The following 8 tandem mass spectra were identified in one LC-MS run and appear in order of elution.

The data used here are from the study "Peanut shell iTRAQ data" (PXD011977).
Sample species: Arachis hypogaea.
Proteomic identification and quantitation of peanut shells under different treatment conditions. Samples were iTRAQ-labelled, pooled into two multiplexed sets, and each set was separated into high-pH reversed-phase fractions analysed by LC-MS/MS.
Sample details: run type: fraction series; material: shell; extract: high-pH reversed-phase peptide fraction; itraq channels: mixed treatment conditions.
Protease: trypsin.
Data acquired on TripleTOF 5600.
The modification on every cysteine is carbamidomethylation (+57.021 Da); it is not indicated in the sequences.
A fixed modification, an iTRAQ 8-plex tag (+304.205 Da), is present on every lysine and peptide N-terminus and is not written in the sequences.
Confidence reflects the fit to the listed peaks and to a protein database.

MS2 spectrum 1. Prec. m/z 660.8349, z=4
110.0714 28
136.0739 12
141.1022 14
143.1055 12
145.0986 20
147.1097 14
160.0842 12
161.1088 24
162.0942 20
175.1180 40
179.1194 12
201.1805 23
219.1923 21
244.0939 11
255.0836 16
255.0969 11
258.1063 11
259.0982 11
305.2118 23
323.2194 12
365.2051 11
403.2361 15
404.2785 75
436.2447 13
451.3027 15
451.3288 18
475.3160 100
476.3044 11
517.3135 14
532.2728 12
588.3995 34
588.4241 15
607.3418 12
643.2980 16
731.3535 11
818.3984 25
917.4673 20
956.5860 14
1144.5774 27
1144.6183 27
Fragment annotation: 175.1180 (y1) | 532.2728 (y4) | 731.3535 (y6) | 818.3984 (y7) | 917.4673 (y8) | 1144.5774 (y11) | 404.2785 (b1) | 475.3160 (b2) | 588.3995 (b3) | 643.2980 (y5-NH3) | 244.0939 (internal-DQ) | 258.1063 (internal-QE) | 110.0714 (Imm-H) | 305.2118 (cleaved tag)
Top candidate: VALAVDQTQEHGGLVSAQEVER
Assignment confidence: 90%
Alternatives: none
Backbone bonds with an ion: 9 of 21

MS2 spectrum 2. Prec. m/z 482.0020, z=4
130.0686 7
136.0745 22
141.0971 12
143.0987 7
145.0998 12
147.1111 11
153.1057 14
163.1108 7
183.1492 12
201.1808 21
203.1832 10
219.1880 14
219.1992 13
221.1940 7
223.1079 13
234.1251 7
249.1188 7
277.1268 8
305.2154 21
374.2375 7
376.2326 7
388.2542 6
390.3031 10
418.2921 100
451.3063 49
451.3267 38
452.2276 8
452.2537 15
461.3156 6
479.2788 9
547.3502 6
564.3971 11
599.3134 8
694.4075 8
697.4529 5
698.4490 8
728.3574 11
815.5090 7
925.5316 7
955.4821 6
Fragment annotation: 451.3267 (y1) | 694.4075 (y3) | 452.2537 (b1) | 599.3134 (b2) | 728.3574 (b3) | 955.4821 (b5) | 305.2154 (cleaved tag)
Top candidate: M[Oxidation]FEINFENEK
Assignment confidence: 99%
Alternatives: none
Backbone bonds with an ion: 6 of 9

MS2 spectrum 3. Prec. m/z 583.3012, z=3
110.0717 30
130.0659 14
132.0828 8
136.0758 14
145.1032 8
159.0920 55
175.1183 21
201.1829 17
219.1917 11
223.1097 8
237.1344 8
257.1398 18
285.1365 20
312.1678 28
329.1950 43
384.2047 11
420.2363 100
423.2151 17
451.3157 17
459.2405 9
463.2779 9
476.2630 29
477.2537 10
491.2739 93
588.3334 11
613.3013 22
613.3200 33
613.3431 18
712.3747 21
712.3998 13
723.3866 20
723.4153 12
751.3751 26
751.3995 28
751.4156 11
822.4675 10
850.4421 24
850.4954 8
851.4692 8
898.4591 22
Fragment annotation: 175.1183 (y1) | 329.1950 (y3) | 476.2630 (y4) | 613.3200 (y5) | 712.3998 (y6) | 898.4591 (y7) | 420.2363 (b1) | 491.2739 (b2) | 588.3334 (b3) | 751.3995 (b4) | 850.4421 (b5) | 312.1678 (y3-NH3) | 459.2405 (y4-NH3) | 463.2779 (a2) | 822.4675 (a5) | 237.1344 (internal-VH) | 257.1398 (internal-HF-CO) | 285.1365 (internal-HF) | 384.2047 (internal-VHF) | 423.2151 (internal-WVH) | 110.0717 (Imm-H) | 136.0758 (Imm-Y) | 159.0920 (Imm-W)
Top candidate: DAPYVWVHFPGR
Assignment confidence: 99%
Alternatives: none
Backbone bonds with an ion: 10 of 11

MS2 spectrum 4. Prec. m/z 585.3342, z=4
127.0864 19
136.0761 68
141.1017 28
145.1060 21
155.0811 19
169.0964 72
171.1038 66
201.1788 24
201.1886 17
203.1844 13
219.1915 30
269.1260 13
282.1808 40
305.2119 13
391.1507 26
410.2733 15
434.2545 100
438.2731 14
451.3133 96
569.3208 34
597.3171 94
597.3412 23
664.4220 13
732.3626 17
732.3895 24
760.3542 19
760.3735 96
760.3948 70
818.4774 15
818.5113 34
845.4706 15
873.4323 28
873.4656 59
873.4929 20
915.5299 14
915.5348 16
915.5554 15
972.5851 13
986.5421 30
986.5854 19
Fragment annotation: 451.3133 (y1) | 664.4220 (y4) | 818.5113 (y6) | 915.5554 (y7) | 972.5851 (y8) | 434.2545 (b1) | 597.3171 (b2) | 760.3735 (b3) | 873.4656 (b4) | 986.5421 (b5) | 569.3208 (a2) | 732.3895 (a3) | 845.4706 (a4) | 127.0864 (internal-GP-CO) | 141.1017 (internal-PA-CO) | 155.0811 (internal-GP) | 169.0964 (internal-PA) | 269.1260 (internal-PGGG) | 282.1808 (internal-LPA) | 438.2731 (internal-PAIVG) | 136.0761 (Imm-Y) | 305.2119 (cleaved tag)
Top candidate: EYYILPAIVGPPGGGVK
Assignment confidence: 99%
Alternatives: none
Backbone bonds with an ion: 10 of 16

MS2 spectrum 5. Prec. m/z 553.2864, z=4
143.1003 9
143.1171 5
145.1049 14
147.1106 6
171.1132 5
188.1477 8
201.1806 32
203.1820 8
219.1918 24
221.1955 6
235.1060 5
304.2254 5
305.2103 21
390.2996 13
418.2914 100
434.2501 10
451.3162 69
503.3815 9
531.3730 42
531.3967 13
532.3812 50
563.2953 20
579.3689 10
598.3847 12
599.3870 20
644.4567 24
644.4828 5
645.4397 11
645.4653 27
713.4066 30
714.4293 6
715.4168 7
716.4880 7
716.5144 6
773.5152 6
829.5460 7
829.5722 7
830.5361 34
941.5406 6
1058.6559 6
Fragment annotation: 451.3162 (y1) | 579.3689 (y3) | 434.2501 (b1) | 563.2953 (b2) | 305.2103 (cleaved tag)
Top candidate: EEVGEDNFFLFGAK
Assignment confidence: 90%
Alternatives: none
Backbone bonds with an ion: 4 of 13

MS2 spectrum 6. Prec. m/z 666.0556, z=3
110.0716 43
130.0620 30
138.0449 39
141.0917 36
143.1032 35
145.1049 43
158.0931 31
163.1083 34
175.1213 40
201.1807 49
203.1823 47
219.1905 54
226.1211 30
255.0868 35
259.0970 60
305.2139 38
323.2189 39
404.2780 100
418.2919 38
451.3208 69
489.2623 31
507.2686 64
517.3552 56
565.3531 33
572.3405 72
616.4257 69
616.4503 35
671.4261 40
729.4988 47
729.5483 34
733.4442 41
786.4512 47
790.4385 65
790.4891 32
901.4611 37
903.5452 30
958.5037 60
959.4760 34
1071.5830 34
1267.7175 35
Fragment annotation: 175.1213 (y1) | 572.3405 (y5) | 671.4261 (y6) | 786.4512 (y7) | 901.4611 (y8) | 958.5037 (y9) | 1071.5830 (y10) | 1267.7175 (y12) | 404.2780 (b1) | 517.3552 (b2) | 616.4257 (b3) | 729.4988 (b4) | 158.0931 (y1-NH3) | 305.2139 (cleaved tag)
Top candidate: VIVLPVIGDDVGVQLR
Assignment confidence: 99%
Alternatives: none
Backbone bonds with an ion: 11 of 15

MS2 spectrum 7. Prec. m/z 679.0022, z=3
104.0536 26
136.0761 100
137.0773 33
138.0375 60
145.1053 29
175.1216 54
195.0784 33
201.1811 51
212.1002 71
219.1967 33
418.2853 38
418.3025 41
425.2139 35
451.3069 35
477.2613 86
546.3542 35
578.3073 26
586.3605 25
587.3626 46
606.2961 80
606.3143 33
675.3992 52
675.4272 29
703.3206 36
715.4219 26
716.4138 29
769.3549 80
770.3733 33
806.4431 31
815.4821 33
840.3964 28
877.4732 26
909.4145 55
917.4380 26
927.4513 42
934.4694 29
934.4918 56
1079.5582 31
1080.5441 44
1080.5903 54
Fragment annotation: 175.1216 (y1) | 425.2139 (y3) | 703.3206 (y5) | 917.4380 (y7) | 418.3025 (b1) | 546.3542 (b2) | 675.3992 (b3) | 806.4431 (b4) | 877.4732 (b5) | 934.4918 (b6) | 606.3143 (y11-H2O^2) | 104.0536 (Imm-M) | 136.0761 (Imm-Y)
Top candidate: LQEMAGLATLYDYSR
Assignment confidence: 99%
Alternatives: none
Backbone bonds with an ion: 10 of 14

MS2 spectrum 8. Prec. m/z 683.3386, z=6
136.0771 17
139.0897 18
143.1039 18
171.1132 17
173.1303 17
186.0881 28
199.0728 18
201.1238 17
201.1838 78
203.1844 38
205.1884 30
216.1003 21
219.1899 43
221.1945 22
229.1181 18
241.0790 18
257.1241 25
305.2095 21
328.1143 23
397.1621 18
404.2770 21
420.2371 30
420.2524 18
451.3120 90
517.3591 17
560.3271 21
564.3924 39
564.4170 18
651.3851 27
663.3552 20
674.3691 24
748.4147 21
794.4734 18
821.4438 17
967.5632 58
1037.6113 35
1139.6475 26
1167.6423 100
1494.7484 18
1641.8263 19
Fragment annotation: 451.3120 (y1) | 564.3924 (y2) | 420.2371 (b1) | 967.5632 (b3) | 1167.6423 (b5) | 1494.7484 (b8) | 1641.8263 (b9) | 821.4438 (b9^2) | 674.3691 (b7-H2O^2) | 1139.6475 (a5) | 257.1241 (internal-GQA) | 748.4147 (internal-KDAE) | 305.2095 (cleaved tag)
Top candidate: DKDAEPTEFEESVGQALFDLENTNQDLK
Assignment confidence: 90%
Alternatives: none
Backbone bonds with an ion: 7 of 27